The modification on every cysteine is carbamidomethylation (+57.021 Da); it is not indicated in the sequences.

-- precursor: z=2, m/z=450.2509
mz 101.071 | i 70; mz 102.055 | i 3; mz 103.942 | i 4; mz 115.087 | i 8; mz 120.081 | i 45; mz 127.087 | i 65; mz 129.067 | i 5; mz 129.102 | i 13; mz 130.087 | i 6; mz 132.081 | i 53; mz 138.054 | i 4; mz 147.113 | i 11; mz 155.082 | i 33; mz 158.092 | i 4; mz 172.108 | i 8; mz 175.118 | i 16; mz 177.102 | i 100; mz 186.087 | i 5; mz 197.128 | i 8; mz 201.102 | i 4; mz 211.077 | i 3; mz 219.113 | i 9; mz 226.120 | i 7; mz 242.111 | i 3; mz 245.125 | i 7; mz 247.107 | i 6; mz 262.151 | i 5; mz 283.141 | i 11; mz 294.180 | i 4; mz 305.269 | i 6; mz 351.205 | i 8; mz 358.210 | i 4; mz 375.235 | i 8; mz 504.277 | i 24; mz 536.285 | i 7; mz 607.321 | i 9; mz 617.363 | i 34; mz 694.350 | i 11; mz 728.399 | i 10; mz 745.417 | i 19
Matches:
1. GPQIELSR | almost certain, 99%
Theoretical neutral mass: 898.4872 Da
Error: +0.0 ppm
Share of listed intensity explained: 47%
Cleavages seen: 6 of 7
Protein: Transcription termination/antitermination protein NusA (nusA, Q0K9B8)
Species: Cupriavidus necator
Measured neutral mass: 898.487 Da
Order not shown by the fragments: G1-P2
Identified fragments: 175.118 y1, 262.151 y2, 375.235 y3, 504.277 y4, 617.363 y5, 745.417 y6, 155.082 b2, 283.141 b3, 158.092 y1-NH3, 245.125 y2-NH3, 358.210 y3-NH3, 728.399 y6-NH3, 127.087 a2, 101.071 Q immonium, 102.055 E immonium

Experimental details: Organism: Cupriavidus necator H16. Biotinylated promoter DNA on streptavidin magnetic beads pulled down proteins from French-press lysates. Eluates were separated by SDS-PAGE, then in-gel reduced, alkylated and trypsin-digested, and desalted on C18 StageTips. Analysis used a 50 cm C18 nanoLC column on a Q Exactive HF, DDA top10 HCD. Conditions of this sample: strain: Re2058/pCB113 (derived from H16); material: promoter pull-down eluate from crude protein extract; medium: mineral salts medium with canola oil and urea; treatment: promoter DNA pull-down. For digestion, trypsin was used. Analysis was carried out on Q Exactive HF. Processing: isotope clusters collapsed and converted to charge 1; other peaks left as measured.